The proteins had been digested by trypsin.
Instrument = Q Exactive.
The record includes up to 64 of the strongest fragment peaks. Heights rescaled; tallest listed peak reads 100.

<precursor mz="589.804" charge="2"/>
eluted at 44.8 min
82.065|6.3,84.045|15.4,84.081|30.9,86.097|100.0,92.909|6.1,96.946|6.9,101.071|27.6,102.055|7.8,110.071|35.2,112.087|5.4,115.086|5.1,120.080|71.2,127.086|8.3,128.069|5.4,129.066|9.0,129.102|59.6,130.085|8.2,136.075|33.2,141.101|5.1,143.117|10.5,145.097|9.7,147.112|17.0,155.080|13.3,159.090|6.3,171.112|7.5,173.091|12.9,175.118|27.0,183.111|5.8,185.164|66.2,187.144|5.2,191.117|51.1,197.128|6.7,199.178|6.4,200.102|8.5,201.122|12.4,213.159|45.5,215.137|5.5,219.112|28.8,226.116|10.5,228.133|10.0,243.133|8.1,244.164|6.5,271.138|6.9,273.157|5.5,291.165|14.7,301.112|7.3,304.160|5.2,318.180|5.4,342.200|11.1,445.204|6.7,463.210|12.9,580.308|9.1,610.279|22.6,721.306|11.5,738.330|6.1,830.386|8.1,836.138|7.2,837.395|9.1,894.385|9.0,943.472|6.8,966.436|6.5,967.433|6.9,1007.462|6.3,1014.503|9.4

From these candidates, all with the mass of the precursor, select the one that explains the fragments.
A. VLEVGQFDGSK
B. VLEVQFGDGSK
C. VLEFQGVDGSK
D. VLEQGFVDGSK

Answer: B
b and y ions matched: 7 for A, 9 for B, 6 for C and 6 for D.

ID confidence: confident, 99%
Fragment assignments:
84.045  immonium E-H2O
84.081  immonium K-NH3
86.097  immonium L/I
101.071  immonium Q
102.055  immonium E
120.080  immonium F
129.102  y1-H2O
130.085  y1-NH3
147.112  y1
185.164  a2
213.159  b2
215.137  internal-LE-CO
228.133  internal-VQ
243.133  internal-LE
273.157  y3-H2O
291.165  y3
342.200  b3
445.204  y5-H2O
463.210  y5
610.279  y6
721.306  y7-NH3
738.330  y7
837.395  y8
966.436  y9
967.433  y9+i